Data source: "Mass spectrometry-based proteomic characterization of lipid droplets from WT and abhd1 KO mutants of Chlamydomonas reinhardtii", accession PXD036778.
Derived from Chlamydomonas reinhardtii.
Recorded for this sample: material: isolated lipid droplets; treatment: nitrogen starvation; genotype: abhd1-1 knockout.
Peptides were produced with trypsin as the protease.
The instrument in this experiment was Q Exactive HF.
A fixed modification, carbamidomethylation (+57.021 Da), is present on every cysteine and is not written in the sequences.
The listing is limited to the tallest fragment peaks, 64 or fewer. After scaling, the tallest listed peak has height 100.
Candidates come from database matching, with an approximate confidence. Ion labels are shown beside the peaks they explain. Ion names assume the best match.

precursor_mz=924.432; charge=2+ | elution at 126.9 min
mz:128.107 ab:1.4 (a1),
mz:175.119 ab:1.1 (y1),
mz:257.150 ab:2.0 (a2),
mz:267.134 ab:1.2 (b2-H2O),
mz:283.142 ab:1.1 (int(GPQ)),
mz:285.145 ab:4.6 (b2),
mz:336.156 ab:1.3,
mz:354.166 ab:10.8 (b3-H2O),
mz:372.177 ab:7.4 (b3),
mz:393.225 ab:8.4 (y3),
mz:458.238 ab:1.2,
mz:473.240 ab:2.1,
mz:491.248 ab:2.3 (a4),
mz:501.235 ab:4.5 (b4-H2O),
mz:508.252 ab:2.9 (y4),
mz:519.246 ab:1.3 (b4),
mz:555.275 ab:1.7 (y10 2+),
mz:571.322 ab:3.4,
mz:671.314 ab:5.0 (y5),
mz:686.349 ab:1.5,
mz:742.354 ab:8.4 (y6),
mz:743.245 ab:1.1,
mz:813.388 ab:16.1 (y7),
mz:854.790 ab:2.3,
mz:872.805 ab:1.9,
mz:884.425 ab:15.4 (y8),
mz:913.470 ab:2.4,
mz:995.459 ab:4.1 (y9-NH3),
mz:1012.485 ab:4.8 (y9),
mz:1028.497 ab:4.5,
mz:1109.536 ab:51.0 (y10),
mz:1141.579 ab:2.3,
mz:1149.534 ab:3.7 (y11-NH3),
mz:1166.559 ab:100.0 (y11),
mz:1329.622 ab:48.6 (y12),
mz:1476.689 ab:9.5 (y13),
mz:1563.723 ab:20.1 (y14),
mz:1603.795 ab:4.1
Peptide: (+42.01)-LESFYGPQAAAYDAFR, moderate, 80%
Measured neutral mass: 1846.849 Da